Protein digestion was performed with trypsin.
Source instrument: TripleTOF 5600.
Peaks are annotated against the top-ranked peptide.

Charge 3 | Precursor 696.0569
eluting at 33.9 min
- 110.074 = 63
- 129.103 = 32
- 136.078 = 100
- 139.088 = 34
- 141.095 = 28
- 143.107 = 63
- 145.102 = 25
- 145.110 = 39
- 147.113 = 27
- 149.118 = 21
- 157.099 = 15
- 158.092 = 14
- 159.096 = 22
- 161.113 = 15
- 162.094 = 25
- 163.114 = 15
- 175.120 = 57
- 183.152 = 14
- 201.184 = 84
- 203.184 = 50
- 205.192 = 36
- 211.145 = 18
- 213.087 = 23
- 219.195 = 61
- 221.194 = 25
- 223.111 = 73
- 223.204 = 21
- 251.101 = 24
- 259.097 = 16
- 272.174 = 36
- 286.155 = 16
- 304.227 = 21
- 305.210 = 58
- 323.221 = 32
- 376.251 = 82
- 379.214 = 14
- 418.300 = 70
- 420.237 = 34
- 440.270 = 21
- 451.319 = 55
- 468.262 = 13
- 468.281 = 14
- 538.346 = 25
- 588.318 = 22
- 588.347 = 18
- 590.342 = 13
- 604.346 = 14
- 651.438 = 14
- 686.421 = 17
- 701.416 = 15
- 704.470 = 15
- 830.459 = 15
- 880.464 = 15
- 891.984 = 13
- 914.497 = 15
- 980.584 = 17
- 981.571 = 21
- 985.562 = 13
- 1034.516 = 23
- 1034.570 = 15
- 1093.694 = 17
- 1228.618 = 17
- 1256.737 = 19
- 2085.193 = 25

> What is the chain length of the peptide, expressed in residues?
A total of 12 residues.

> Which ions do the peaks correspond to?
ion	m/z
Imm-Y	136.08
y1-NH3	158.09
y1	175.12
y2	272.17
b1	376.25
b4	701.42
y3	704.47
b5	830.46
y5	980.58
y7	1256.74

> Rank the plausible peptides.
[iTRAQ8plex]-APDLEYLFEK[iTRAQ8plex]PR (0.90)

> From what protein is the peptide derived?
Succinate dehydrogenase assembly factor 2, mitochondrial (SDHAF2, A0ABI8ACS8), residues 181 to 192.

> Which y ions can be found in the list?
y1, y2, y3, y5 and y7.

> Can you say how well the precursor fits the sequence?
The computed m/z is 696.0646; the error is therefore -11.1 ppm.

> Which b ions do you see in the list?
b1, b4 and b5.